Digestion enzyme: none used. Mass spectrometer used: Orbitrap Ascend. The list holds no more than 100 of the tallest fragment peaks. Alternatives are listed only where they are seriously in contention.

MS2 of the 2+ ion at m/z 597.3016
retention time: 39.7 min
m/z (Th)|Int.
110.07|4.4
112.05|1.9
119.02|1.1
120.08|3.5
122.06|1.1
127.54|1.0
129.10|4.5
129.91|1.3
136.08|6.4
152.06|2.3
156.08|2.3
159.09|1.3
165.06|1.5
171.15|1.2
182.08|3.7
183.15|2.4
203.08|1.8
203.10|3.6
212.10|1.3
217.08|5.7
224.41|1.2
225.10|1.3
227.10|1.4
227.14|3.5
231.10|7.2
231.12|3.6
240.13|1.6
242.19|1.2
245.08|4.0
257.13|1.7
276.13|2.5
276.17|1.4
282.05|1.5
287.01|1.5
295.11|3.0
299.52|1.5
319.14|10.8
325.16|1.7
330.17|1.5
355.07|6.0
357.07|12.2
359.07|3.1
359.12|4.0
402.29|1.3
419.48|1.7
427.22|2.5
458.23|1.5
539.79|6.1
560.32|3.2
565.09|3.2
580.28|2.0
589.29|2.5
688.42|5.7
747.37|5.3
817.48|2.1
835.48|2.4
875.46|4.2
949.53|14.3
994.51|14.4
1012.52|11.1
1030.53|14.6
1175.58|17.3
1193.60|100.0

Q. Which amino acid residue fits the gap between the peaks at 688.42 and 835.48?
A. Measured gap 147.06 versus residue mass 147.07: a match to phenylalanine (F).

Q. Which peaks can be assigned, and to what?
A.
182.08: y1
319.14: y2
560.32: y4
688.42: y5
835.48: y6
949.53: y7
539.79: y8^2
245.08: b2
359.12: b3
747.37: b6
875.46: b7
1012.52: b8
994.51: b8-18
217.08: a2
1193.60: p
110.07: imm. H
120.08: imm. F
136.08: imm. Y

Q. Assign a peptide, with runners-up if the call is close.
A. DENFKLKHY - almost certain

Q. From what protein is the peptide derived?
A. Peptidyl-prolyl cis-trans isomerase B (PPIB, P23284), residues 125 to 133 (shared; other genes: 1).

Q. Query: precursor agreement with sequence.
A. The computed m/z is 597.3011; the error is therefore +0.8 ppm.

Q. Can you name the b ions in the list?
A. b2, b3, b6, b7 and b8.

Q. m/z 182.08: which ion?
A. Peak at m/z 182.08, assigned y1: the last residue (Y), charge 1+.